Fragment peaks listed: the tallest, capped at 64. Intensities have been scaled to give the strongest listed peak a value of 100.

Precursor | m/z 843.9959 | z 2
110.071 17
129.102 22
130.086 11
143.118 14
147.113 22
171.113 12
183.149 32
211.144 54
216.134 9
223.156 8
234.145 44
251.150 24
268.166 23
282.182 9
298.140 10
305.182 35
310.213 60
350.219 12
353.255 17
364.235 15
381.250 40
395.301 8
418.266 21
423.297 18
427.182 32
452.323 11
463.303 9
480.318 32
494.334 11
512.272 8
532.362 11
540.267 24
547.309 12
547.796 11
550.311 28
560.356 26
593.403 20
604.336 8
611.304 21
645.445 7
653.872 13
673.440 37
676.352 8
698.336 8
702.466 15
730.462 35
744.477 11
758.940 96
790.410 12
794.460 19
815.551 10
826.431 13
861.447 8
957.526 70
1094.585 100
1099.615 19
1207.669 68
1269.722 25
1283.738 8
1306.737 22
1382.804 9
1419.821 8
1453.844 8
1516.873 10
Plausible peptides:
- VAPLVLHLPAEEIASK, confident, 99%
Modifications: none; Precursor error: +3.3 ppm; Residues whose order the peaks leave open: L8-A10
Peak annotations: [(147.11, "y1 +K"), (234.15, "y2 +S"), (305.18, "y3 +A"), (418.27, "y4 +I"), (547.31, "y5 +E"), (676.35, "y6 +E"), (957.53, "y9 +LPA"), (1094.59, "y10 +H"), (547.80, "y10²⁺"), (1207.67, "y11 +L"), (604.34, "y11²⁺"), (1306.74, "y12 +V"), (653.87, "y12²⁺"), (1419.82, "y13 +L"), (1516.87, "y14 +P"), (758.94, "y14²⁺"), (794.46, "y15²⁺ +A"), (171.11, "b2 +VA"), (268.17, "b3 +P"), (381.25, "b4 +L"), (480.32, "b5 +V"), (593.40, "b6 +L"), (730.46, "b7 +H"), (1269.72, "b12"), (1382.80, "b13 +I"), (1453.84, "b14 +A"), (129.10, "y1-H2O"), (130.09, "y1-NH3"), (216.13, "y2-H2O"), (826.43, "y8-H2O"), (143.12, "a2"), (353.26, "a4"), (452.32, "a5"), (702.47, "a7"), (183.15, "internal-PL-CO"), (211.14, "internal-PL"), (223.16, "internal-LH-CO"), (251.15, "internal-LH"), (282.18, "internal-APL"), (298.14, "internal-PAE"), (310.21, "internal-PLV"), (350.22, "internal-VLH"), (364.24, "internal-LHL"), (423.30, "internal-PLVL"), (427.18, "internal-PAEE"), (463.30, "internal-LVLH"), (540.27, "internal-PAEEI"), (560.36, "internal-PLVLH"), (611.30, "internal-PAEEIA"), (673.44, "internal-PLVLHL"), (110.07, "Imm-H")]

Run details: The protease here was trypsin. Fragmented by HCD.